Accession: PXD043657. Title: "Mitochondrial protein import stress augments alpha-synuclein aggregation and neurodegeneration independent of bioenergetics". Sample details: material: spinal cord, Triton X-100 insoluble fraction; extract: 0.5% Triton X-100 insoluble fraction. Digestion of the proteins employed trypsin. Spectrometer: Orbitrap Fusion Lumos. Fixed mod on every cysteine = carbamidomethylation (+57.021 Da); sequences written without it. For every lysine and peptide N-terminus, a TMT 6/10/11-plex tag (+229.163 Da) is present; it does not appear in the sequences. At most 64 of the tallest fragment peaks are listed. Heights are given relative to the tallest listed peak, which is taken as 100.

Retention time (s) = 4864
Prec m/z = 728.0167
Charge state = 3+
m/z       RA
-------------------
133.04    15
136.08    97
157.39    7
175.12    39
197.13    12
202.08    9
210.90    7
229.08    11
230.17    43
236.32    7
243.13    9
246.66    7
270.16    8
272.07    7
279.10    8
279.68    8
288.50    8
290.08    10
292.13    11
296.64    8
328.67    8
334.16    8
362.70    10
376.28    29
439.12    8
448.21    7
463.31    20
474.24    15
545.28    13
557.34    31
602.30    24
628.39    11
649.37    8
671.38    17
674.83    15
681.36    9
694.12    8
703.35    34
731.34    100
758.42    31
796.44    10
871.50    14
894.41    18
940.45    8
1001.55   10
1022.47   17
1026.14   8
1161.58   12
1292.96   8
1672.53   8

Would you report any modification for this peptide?
No reportable modification.

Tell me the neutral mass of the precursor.
Neutral mass: 2181.028 Da; formula: (m/z − 1.00728) × 3.

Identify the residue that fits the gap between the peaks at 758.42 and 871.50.
A residue mass of 113.08, that of leucine or isoleucine (L/I), matches the observed gap of 113.08.

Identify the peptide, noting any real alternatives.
{"EDAGEYQCEISNPVSVR": "99%"}

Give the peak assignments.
{"133.04": "Imm-C(cam)", "136.08": "Imm-Y", "175.12": "y1", "197.13": "internal PV", "202.08": "internal SN", "230.17": "tag ion", "243.13": "internal EI", "272.07": "internal CE-H2O", "290.08": "internal CE", "292.13": "internal YQ", "474.24": "b2", "545.28": "b3", "557.34": "y5", "602.30": "b4", "671.38": "y6", "703.35": "a5", "731.34": "b5", "758.42": "y7", "871.50": "y8", "894.41": "b6", "1022.47": "b7"}

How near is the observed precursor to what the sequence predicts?
The deviation from the calculated m/z of 728.0143 is +3.3 ppm.

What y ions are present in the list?
y1, y5, y6, y7 and y8.

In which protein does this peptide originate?
Cell adhesion molecule CEACAM1 (Ceacam1, P31809), residues 387 to 403.